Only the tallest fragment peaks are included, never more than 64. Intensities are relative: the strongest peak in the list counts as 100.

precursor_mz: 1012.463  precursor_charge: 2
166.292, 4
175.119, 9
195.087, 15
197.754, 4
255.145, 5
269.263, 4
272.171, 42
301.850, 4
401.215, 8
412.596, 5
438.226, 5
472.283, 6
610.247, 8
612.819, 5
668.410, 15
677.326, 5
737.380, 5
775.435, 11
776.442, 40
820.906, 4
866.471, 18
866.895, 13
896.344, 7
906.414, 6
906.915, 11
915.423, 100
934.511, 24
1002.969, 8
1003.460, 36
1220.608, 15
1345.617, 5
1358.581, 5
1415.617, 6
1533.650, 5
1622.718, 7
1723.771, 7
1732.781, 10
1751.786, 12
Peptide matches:
1) GHPPGQDDGGGDHEPVPSLR (90%)
Modified residues: none; Elemental formula: C84H126N28O31; Calculated monoisotopic mass: 2022.9144 Da; Bonds covered: 7 of 19; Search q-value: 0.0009; From protein: Protein FAM8A1 (FAM8A1, Q9UBU6); Protein positions: 10-29; Species: Homo sapiens; Neutral mass: 2022.911 Da; Stretches of unproven order: G1-H2, P4-D8, G9-D12, H13-E14, P15-V16, P17-L19
Annotation:
166.292, 4 (?)
175.119, 9 (y1+)
195.087, 15 (b2+)
197.754, 4 (?)
255.145, 5 (?)
269.263, 4 (?)
272.171, 42 (?)
301.850, 4 (?)
401.215, 8 (?)
412.596, 5 (?)
438.226, 5 (?)
472.283, 6 (y4+)
610.247, 8 (PPGQDD internal)
612.819, 5 (?)
668.410, 15 (y6+)
677.326, 5 (?)
737.380, 5 (?)
775.435, 11 (?)
776.442, 40 (?)
820.906, 4 (?)
866.471, 18 (?)
866.895, 13 (y17++)
896.344, 7 (?)
906.414, 6 (y18-H2O++)
906.915, 11 (y18-NH3++)
915.423, 100 (y18++)
934.511, 24 (y8+)
1002.969, 8 (?)
1003.460, 36 (parent-H2O++)
1220.608, 15 (y12+)
1345.617, 5 (?)
1358.581, 5 (?)
1415.617, 6 (?)
1533.650, 5 (?)
1622.718, 7 (?)
1723.771, 7 (?)
1732.781, 10 (y17+)
1751.786, 12 (?)

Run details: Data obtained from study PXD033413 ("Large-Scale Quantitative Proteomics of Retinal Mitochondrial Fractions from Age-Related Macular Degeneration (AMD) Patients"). The sample derives from Homo sapiens. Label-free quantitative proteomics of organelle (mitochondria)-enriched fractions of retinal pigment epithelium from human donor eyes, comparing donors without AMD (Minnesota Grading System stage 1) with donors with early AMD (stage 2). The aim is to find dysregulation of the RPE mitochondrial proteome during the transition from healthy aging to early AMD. Experimental condition: material: retinal pigment epithelium, organelle-enriched fraction; clinical group: early AMD (Minnesota Grading System stage 2). Enzymatic digestion was performed using trypsin. The experiment used Orbitrap Fusion Lumos as its mass spectrometer.